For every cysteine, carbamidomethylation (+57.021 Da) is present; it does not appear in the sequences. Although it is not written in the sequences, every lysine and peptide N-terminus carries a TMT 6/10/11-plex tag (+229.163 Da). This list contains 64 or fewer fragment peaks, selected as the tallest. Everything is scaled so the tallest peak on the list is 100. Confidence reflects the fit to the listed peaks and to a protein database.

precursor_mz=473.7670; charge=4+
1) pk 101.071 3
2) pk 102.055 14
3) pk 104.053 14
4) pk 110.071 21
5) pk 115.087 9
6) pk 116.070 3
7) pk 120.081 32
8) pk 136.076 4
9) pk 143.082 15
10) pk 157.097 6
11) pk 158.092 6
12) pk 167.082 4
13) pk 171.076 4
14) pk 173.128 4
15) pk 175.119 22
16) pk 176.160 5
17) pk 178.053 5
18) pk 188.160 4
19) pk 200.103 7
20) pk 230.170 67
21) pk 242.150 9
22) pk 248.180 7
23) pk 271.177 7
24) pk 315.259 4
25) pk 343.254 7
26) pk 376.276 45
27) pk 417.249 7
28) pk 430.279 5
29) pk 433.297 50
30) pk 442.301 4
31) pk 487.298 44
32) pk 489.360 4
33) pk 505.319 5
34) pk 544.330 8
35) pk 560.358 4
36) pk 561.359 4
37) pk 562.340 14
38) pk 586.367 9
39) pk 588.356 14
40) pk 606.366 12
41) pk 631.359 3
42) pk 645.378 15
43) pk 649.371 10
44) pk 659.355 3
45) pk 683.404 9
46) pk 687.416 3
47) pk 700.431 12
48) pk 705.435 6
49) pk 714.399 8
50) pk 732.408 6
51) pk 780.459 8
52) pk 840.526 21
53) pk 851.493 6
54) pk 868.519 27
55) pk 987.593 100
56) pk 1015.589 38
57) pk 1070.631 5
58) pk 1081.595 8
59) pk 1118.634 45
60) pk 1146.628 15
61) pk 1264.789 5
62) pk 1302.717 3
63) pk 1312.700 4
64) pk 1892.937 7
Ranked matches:
1. LSNRPAFMPSEGK 0.65
2. ISNRPAFMPSEGK 0.35
Neutral mass: 1891.039 Da
Assignments under the best match:
376.276 → y1+
433.297 → y2+
562.340 → y3+
649.371 → y4+
343.254 → b1+
544.330 → b3+
700.431 → b4+
868.519 → b6+
1015.589 → b7+
1146.628 → b8+
631.359 → y4-H2O+
683.404 → b4-NH3+
780.459 → b5-NH3+
851.493 → b6-NH3+
1312.700 → b10-H2O+
315.259 → a1+
840.526 → a6+
987.593 → a7+
1118.634 → a8+
102.055 → imm. E
104.053 → imm. M
120.081 → imm. F
230.170 → intact tag

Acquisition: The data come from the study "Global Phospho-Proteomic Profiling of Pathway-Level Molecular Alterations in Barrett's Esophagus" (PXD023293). The analysed material came from Homo sapiens. The sample: material: esophageal biopsy; multiplexed: Barrett's esophagus, paired adjacent normal and non-Barrett's control biopsies. The proteins were cleaved with trypsin. MS/MS acquired on Q Exactive HF-X. The peak lists were processed by MaxQuant, which moves fragments of known charge to their 1+ m/z.